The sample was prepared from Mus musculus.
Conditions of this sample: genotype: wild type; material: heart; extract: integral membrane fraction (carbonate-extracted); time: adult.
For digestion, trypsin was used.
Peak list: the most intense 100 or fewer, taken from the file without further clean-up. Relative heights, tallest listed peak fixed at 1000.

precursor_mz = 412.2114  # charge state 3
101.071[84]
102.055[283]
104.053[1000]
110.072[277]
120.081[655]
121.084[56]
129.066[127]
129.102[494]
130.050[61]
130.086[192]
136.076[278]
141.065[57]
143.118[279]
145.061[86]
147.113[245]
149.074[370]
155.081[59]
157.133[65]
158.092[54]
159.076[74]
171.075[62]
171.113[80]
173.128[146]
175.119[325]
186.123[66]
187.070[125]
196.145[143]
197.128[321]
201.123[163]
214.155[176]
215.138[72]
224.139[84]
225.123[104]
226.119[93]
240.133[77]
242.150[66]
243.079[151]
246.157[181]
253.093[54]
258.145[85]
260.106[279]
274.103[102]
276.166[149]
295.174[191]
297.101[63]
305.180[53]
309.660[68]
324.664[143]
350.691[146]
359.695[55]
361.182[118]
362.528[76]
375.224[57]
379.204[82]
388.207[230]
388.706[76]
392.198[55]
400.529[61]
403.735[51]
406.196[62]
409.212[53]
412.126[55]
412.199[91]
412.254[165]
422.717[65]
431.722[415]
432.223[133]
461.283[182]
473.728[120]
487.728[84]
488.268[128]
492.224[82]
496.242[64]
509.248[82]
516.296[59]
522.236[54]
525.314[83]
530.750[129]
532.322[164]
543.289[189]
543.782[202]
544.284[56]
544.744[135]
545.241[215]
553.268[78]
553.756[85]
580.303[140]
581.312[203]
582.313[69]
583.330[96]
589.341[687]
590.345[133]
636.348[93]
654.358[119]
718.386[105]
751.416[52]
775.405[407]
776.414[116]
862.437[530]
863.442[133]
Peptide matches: {"MQLSGEGAK[+57.0215]TR": "probable, 90%"}
Formula: C49H87N17O18S | Mass error: -1.0 ppm | Intensity explained: 45% | Bond coverage: 9 of 10 | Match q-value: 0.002 | Protein: Mitochondrial 2-oxoglutarate/malate carrier protein (Slc25a11, Q9CR62) | Position in protein: 49-59 | Measured neutral mass: 1233.612 Da
What each peak is: y1 (175.12); y2 (276.17); y3 (461.28); y4 (532.32); y5 (589.34); y5^2+ (295.17); y6 (718.39); y6^2+ (359.70); y7 (775.41); y7^2+ (388.21); y8 (862.44); y8^2+ (431.72); y9^2+ (488.27); b2 (260.11); y1-NH3 (158.09); y6-H2O^2+ (350.69); y7-H2O^2+ (379.20); y8-H2O^2+ (422.72); y10-H2O^2+ (543.29); y10-NH3^2+ (543.78); b2-NH3 (243.08); int. LSG-H2O (240.13); int. LSG (258.15); int. SGE (274.10); Q immonium (101.07); E immonium (102.06); M immonium (104.05); y7^2+ iso1 (388.71); y8^2+ iso1 (432.22); y10-NH3^2+ iso1 (544.28); y5 iso1 (590.35); y7 iso1 (776.41); y8 iso1 (863.44)